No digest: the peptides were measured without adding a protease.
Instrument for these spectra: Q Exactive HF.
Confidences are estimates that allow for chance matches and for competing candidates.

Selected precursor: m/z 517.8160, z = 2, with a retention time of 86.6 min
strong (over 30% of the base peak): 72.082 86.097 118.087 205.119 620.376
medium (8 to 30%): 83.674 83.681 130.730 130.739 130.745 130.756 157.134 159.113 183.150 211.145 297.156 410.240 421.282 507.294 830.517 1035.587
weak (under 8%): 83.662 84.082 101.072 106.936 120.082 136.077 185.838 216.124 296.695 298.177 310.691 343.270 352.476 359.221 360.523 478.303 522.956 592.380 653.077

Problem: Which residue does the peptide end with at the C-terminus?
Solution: Valine, V.

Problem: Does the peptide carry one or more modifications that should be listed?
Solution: The answer is no.

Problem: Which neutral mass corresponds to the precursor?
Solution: In daltons, 1033.617, from (m/z − 1.00728) × 2.

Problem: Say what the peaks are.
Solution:
118.087 → y1
205.119 → y2
211.145 → b2
410.240 → b4
507.294 → b5
620.376 → b6
830.517 → b8
183.150 → a2
592.380 → a6
297.156 → internal PAQ
298.177 → internal PLS
421.282 → internal PLPL
72.082 → immonium V
86.097 → immonium L/I
101.072 → immonium Q

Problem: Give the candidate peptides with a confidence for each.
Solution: LPAQPLPLSV
Assignment confidence: near certain
Alternatives: none

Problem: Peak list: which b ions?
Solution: b2, b4, b5, b6 and b8.